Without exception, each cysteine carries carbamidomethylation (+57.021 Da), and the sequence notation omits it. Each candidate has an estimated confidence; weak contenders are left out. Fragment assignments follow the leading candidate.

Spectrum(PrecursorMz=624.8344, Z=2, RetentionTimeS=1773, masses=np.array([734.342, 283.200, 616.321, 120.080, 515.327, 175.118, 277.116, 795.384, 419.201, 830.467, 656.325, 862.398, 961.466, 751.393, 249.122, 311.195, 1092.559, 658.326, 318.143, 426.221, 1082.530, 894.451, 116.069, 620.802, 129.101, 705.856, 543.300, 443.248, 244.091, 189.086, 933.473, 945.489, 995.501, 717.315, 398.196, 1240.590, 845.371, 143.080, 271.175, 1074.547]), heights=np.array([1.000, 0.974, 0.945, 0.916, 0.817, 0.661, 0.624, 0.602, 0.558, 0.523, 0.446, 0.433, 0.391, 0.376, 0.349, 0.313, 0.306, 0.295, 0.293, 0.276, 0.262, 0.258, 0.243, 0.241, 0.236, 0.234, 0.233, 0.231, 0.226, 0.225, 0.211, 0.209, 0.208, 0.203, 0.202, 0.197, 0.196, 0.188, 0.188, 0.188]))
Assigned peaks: y1 +R 175.12, y4 +QVI 515.33, y7 +ISD 830.47, y8 +D 945.49, y9 +F 1092.56, b3 +RFD 419.20, b6 +ISD 734.34, b7 +Q 862.40, b8 +V 961.47, b9 +I 1074.55, y2-NH3 271.18, b6-NH3 717.32, b7-NH3 845.37, a8 933.47, precursor-NH3^2 616.32, int. DQ 244.09, immonium F 120.08
Matches:
1) RFDISDQVIR (99%)
Chemical formula: C54H89N17O17 | Precursor mass error: -6.4 ppm | Matched intensity: 51% | Backbone bonds with an ion: 7 of 9 | Taxon: Flavobacterium johnsoniae | Residues the ladder does not order: I4-D6

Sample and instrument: This one is from Flavobacterium johnsoniae UW101. Conditions of this sample: strain: UW101; material: soluble fraction; extract: SDS-PAGE gel bands, trypsin digest. Enzymatic digestion was performed using trypsin. The measurements were made on Orbitrap Fusion Lumos.